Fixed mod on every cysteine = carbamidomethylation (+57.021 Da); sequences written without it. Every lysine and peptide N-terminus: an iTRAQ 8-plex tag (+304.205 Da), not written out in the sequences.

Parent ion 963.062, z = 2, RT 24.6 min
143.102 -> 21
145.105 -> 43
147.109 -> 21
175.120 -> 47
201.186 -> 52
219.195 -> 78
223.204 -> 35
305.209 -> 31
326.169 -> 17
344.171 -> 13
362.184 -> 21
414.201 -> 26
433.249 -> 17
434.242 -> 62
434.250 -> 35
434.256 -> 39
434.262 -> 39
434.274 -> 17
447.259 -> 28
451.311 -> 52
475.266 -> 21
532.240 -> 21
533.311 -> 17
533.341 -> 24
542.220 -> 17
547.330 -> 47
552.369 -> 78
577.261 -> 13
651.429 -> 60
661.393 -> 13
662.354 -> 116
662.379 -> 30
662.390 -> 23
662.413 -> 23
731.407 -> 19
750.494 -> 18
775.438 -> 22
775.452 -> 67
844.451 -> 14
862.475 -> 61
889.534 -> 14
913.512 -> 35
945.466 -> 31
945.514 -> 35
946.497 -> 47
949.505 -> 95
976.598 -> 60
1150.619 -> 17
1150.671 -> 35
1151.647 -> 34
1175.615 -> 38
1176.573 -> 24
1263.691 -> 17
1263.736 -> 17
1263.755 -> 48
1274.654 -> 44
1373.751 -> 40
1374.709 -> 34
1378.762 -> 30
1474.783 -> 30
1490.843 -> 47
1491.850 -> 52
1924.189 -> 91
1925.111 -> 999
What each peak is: 305.209: tag ion; 326.169: internal-PEV; 434.256: b1; 451.311: y1; 547.330: b2; 552.369: y2; 651.429: y3; 662.354: b3; 750.494: y4; 775.452: b4; 844.451: b5-18; 862.475: b5; 949.505: b6; 976.598: y6; 1150.671: y8; 1175.615: b8; 1263.755: y9; 1274.654: b9; 1373.751: b10; 1378.762: y10; 1474.783: b11; 1491.850: y11
Possible identities:
  ELDLSSPEVVTK, confident
Modified residues: only the fixed ones; Share of listed intensity explained: 32%; Neutral mass: 1924.109 Da; Residues whose order the peaks leave open: P7-E8

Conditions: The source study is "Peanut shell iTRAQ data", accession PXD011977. Sampled organism(s): Arachis hypogaea. Sample details: run type: fraction series; material: shell; extract: high-pH reversed-phase peptide fraction; itraq channels: mixed treatment conditions. The protease used was trypsin. Source instrument: TripleTOF 5600.